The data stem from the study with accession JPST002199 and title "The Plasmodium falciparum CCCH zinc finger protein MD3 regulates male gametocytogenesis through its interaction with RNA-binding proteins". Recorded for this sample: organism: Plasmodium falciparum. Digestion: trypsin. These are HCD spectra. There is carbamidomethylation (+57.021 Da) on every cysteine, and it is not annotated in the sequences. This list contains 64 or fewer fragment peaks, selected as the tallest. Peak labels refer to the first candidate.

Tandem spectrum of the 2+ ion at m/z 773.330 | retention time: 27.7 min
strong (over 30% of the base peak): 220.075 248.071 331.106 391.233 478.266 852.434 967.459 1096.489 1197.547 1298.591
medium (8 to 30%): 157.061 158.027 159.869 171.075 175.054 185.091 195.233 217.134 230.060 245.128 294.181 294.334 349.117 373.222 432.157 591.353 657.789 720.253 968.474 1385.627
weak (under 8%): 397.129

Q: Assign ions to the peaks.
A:
m/z 185.091: internal SP
m/z 217.134: internal PF-CO
m/z 220.075: a2+
m/z 230.060: b2-H2O+
m/z 245.128: internal PF
m/z 248.071: b2+
m/z 294.181: y2+
m/z 331.106: b3-H2O+
m/z 349.117: b3+
m/z 373.222: y3-H2O+
m/z 391.233: y3+
m/z 432.157: b4-H2O+
m/z 478.266: y4+
m/z 591.353: y5+
m/z 852.434: y7+
m/z 967.459: y8+
m/z 1096.489: y9+
m/z 1197.547: y10+
m/z 1298.591: y11+
m/z 1385.627: y12+

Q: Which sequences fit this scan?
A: CSTTEDCTLSPFK
Estimated probability: 0.99